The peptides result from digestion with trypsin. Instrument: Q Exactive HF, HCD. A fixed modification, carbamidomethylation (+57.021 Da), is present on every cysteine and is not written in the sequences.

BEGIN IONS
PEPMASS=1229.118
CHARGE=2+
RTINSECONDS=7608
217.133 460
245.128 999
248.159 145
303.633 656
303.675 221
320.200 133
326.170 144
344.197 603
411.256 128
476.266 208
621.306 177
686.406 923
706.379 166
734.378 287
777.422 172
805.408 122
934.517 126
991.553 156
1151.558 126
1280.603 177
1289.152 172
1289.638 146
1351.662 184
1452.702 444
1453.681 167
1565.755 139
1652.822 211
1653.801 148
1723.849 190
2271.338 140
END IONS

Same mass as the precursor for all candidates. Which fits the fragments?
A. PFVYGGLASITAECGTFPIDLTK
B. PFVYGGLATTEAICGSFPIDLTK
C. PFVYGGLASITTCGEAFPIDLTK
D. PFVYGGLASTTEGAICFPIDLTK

(A)

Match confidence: 99%
Identified fragments: 217.133 [a2]; 245.128 [b2]; 248.159 [y2]; 326.170 [int. PID]; 344.197 [b3]; 476.266 [y4]; 621.306 [b6]; 686.406 [y6]; 734.378 [b7]; 934.517 [y8]; 991.553 [y9]; 1151.558 [y10]; 1280.603 [y11]; 1351.662 [y12]; 1452.702 [y13]; 1652.822 [y15]; 1723.849 [y16]